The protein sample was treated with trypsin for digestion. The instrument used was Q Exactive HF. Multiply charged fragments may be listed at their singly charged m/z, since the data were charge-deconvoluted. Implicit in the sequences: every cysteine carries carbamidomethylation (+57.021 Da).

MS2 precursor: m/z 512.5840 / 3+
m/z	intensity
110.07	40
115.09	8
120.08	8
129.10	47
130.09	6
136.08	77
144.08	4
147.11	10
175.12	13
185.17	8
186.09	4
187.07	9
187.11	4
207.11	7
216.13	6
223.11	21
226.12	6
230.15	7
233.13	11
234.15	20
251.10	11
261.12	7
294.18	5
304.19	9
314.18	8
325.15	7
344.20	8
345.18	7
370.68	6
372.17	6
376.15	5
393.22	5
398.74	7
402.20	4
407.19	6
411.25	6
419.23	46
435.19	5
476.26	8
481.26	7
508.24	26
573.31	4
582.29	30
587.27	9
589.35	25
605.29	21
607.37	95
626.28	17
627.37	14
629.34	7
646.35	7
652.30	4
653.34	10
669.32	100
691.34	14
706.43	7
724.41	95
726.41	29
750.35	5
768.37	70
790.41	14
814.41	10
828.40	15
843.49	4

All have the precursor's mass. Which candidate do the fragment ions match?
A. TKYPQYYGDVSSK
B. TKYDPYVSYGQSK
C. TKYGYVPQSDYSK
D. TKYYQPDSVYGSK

Result: B, TKYDPYVSYGQSK. b and y ions matched to peaks: 4 for A, 10 for B, 4 for C and 4 for D.

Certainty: 99%
Peak assignments:
m/z 129.10: y1-H2O
m/z 130.09: y1-NH3
m/z 136.08: immonium Y
m/z 147.11: y1
m/z 186.09: int. GQ
m/z 187.11: int. VS
m/z 216.13: y2-H2O
m/z 223.11: int. SY-CO
m/z 230.15: b2
m/z 233.13: int. PY-CO
m/z 234.15: y2
m/z 251.10: int. SY
m/z 261.12: int. PY
m/z 344.20: y3-H2O
m/z 345.18: y3-NH3
m/z 393.22: b3
m/z 402.20: y4-NH3
m/z 407.19: int. KYD
m/z 419.23: y4
m/z 508.24: b4
m/z 582.29: y5
m/z 587.27: b5-H2O
m/z 605.29: b5
m/z 652.30: y6-NH3
m/z 669.32: y6
m/z 750.35: b6-H2O
m/z 768.37: b6